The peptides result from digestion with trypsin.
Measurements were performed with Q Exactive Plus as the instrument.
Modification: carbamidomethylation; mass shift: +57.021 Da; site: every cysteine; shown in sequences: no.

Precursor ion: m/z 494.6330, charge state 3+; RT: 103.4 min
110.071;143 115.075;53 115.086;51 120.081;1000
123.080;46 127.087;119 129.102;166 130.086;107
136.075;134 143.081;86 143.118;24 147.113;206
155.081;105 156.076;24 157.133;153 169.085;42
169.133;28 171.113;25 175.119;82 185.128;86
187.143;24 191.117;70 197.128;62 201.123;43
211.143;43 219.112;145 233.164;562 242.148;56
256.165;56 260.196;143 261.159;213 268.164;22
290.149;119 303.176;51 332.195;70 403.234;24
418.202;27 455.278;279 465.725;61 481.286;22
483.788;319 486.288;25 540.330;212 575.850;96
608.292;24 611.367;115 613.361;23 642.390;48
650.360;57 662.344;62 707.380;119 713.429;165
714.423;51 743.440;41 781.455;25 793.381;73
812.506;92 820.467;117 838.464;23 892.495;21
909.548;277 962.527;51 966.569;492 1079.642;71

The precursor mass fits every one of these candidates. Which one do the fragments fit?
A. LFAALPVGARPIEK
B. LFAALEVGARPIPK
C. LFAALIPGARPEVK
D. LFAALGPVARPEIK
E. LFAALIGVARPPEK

LFAALGPVARPEIK, listed as D.

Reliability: 99%
Peak assignments:
115.086 AA-CO internal
120.081 immonium F
127.087 GP-CO internal
129.102 y1-H2O
130.086 y1-NH3
143.081 AA internal
143.118 LG-CO internal
147.113 y1
155.081 GP internal
157.133 AL-CO internal
169.133 PV-CO internal
171.113 LG internal
185.128 AL internal
191.117 FA-CO internal
197.128 PV internal
219.112 FA internal
233.164 a2
242.148 ALG internal
256.165 AAL internal
260.196 y2
261.159 b2
268.164 LGP internal
290.149 FAA internal
332.195 b3
403.234 b4
455.278 y8(2+)
483.788 y9(2+)
486.288 y4
540.330 y10(2+)
575.850 y11(2+)
611.367 y12(2+)
642.390 y5
650.360 PVARPE internal
713.429 y6
909.548 y8
966.569 y9
1079.642 y10